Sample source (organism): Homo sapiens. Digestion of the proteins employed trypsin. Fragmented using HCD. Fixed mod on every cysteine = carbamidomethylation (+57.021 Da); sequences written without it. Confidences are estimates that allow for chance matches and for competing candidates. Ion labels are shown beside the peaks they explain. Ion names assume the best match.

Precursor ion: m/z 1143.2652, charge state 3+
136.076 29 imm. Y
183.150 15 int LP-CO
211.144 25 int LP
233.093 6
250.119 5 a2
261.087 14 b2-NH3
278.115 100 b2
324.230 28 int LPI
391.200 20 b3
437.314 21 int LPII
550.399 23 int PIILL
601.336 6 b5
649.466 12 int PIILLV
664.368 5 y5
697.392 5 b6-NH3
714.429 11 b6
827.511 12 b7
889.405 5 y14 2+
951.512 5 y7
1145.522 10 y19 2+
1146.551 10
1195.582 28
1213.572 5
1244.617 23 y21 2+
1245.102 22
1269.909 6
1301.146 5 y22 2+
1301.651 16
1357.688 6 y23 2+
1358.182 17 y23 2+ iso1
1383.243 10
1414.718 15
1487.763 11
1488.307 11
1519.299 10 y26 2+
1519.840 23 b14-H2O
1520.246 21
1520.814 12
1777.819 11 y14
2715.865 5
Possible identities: {"YNLPIILLVVNNNGIYQGFDTDTWKEM(ox)LK": "highly likely"}
Mods: oxidation on M27; Calculated mass: 3426.7534 Da; Protein: 2-hydroxyacyl-CoA lyase 1 (HACL1, Q9UJ83); Protein's organism: Homo sapiens; Precursor neutral mass: 3426.774 Da; Order not shown by the fragments: Y1-N2, P4-I5, N11-I15, Y16-D22, T23-W24, K25-K29